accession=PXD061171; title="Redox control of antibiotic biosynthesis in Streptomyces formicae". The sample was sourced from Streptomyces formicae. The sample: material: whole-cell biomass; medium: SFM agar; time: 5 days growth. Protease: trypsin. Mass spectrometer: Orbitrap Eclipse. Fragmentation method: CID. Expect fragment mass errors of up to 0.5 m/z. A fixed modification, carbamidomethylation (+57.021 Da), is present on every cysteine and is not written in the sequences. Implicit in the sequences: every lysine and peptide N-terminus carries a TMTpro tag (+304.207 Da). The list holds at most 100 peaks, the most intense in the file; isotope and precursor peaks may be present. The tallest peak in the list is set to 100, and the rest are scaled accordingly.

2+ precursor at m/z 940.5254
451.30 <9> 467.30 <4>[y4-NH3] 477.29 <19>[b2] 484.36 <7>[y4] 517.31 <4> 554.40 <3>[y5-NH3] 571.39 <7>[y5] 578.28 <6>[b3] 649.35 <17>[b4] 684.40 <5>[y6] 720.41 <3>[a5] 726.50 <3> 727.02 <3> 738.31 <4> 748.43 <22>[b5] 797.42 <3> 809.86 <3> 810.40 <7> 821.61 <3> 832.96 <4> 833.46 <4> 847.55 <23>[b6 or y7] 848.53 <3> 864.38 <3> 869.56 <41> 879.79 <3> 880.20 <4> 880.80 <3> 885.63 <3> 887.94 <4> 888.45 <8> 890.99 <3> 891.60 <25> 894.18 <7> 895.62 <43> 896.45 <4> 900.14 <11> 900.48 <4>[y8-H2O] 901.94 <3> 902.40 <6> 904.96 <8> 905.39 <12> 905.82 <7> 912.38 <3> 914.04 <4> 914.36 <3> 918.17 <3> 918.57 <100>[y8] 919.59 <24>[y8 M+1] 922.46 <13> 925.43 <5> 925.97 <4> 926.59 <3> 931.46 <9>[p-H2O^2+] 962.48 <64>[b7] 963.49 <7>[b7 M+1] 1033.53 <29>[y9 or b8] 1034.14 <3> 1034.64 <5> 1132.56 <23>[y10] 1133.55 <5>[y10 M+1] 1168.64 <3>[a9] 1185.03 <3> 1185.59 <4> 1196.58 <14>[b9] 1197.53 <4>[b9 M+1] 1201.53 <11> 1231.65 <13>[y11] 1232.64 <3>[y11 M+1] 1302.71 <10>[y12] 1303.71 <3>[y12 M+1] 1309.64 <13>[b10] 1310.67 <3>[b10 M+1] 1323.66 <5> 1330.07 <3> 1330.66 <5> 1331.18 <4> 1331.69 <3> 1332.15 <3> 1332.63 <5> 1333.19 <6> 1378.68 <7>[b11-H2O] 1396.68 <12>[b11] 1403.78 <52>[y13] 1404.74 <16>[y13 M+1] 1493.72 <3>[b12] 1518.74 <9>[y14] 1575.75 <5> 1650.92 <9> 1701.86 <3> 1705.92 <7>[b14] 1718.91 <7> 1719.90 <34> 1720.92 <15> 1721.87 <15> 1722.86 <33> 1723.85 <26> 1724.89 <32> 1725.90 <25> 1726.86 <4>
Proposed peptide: GDTAVVDAYLSPVLR
Probability correct: 99%
Modifications: only the fixed ones
Calculated monoisotopic mass: 1879.0376 Da
Mass error: -0.7 ppm
Bond coverage: 11 of 14
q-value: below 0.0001
Protein's organism: Streptomyces formicae
Observed mass: 1879.036 Da